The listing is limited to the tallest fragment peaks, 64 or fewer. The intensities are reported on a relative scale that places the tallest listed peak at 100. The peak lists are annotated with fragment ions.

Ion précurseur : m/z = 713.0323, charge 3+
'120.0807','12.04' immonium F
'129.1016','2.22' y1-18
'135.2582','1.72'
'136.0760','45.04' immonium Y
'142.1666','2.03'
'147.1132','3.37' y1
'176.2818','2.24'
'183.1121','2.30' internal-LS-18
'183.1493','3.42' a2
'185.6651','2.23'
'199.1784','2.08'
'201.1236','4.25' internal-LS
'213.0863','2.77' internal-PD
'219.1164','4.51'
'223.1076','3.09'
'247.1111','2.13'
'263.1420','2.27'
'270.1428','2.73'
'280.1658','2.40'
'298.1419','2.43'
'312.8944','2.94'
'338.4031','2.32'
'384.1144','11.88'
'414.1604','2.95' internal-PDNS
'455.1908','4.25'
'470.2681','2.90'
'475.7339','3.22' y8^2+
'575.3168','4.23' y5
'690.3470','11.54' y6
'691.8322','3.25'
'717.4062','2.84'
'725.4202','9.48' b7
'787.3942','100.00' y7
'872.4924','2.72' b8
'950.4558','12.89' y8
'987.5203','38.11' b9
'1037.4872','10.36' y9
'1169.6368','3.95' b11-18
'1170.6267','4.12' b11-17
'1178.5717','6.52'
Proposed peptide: LPLSISNFDLSYPDNSLNK
How sure: secure, 99%
Mods: none; Theoretical neutral mass: 2136.0739 Da; Bond coverage: 9 of 18; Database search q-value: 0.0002; Species: Trichoplusia ni; Observed mass: 2136.075 Da; Order taken from the database: L1-N7, N15-N18

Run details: The study covers Spodoptera frugiperda and Trichoplusia ni. enzyme=trypsin. Where isotope peaks gave a fragment's charge, it was converted to its singly charged m/z.